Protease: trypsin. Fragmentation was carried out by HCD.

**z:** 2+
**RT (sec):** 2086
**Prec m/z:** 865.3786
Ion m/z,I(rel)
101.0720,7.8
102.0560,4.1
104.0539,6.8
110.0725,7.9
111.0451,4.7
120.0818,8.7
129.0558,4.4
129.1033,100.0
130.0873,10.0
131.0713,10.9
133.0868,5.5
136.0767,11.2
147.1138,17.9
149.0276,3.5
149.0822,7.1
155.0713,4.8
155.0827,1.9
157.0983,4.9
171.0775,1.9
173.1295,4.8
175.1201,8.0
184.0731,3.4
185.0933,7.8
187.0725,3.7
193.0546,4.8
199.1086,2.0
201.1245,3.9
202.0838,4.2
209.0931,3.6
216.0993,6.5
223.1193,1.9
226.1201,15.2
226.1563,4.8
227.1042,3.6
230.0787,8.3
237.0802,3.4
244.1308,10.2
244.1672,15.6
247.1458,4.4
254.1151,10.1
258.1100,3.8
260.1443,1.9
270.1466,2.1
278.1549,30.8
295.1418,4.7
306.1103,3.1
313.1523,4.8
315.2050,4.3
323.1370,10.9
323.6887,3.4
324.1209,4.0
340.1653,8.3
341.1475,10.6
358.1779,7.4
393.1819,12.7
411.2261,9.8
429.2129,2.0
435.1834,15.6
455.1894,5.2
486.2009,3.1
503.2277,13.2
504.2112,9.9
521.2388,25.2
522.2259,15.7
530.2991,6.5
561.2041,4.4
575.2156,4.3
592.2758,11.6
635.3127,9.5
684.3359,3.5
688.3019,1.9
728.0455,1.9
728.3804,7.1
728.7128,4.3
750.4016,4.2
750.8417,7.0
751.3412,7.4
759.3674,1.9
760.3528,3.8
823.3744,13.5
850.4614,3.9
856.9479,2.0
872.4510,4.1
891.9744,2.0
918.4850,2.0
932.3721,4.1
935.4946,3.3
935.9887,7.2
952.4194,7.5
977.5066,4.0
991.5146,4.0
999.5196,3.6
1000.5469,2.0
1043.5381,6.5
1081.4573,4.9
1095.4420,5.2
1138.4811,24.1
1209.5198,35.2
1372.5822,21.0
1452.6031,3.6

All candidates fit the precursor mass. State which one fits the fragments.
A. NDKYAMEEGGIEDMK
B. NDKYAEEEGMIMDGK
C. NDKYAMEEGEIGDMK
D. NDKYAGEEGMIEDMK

D (NDKYAGEEGMIEDMK). b and y ions matched to peaks: 16 for A, 10 for B, 13 for C and 18 for D.

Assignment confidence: confident
Assigned peaks:
102.0560: E immonium
104.0539: M immonium
129.1033: y1-18
130.0873: y1-17
136.0767: Y immonium
147.1138: y1
187.0725: GE internal
202.0838: a2
230.0787: b2
244.1308: DK internal
258.1100: AGE internal
260.1443: y2-18
278.1549: y2
340.1653: b3-18
341.1475: b3-17
358.1779: b3
393.1819: y3
503.2277: b4-18
504.2112: b4-17
521.2388: b4
522.2259: y4
592.2758: b5
635.3127: y5
750.8417: y13^2
751.3412: y13^2 M+1
823.3744: y7
952.4194: y8
1081.4573: y9
1095.4420: b10
1138.4811: y10
1209.5198: y11
1372.5822: y12
1452.6031: b13